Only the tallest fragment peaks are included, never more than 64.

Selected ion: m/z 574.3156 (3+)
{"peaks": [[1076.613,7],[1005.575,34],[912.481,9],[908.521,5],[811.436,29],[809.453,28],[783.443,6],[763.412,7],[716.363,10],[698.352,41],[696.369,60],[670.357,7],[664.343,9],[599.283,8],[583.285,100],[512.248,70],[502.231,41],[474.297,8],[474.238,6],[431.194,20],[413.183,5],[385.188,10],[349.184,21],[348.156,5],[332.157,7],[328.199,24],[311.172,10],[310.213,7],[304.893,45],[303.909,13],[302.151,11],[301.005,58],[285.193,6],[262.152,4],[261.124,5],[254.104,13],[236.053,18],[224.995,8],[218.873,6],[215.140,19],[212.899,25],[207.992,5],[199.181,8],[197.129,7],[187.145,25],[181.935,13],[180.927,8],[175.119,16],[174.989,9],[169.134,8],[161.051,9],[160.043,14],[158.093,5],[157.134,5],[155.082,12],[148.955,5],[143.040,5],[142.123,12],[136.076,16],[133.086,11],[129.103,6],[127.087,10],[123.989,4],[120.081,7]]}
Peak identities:
- 175.119: y1
- 262.152: y2
- 349.184: y3
- 512.248: y4
- 583.285: y5
- 696.369: y6
- 809.453: y7
- 908.521: y8
- 1005.575: y9
- 1076.613: y10
- 215.140: b2
- 716.363: b7
- 912.481: b9
- 158.093: y1-NH3
- 332.157: y3-NH3
- 197.129: b2-H2O
- 698.352: b7-H2O
- 187.145: a2
- 127.087: PG-CO internal
- 155.082: PG internal
- 302.151: PGF internal
- 310.213: PVL internal
- 348.156: FEA internal
- 431.194: PGFE internal
- 502.231: PGFEA internal
- 599.283: PGFEAP internal
- 120.081: imm F
- 136.076: imm Y
Best candidate: ITPGFEAPVLLAYSSR
How sure: 0.99
Alternative assignments: none
Formula: C80H125N19O23 | Calculated mass: 1719.9196 Da | Mass error: +3.1 ppm | Explained intensity: 58% | Cleavages seen: 11 of 15 | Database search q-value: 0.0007 | Taxon: Candidatus Nitrospira

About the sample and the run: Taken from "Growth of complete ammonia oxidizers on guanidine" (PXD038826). Biological source: Candidatus Nitrospira inopinata. Enzyme used for proteolysis: trypsin. Mass spectrometer Q Exactive HF, fragmentation HCD.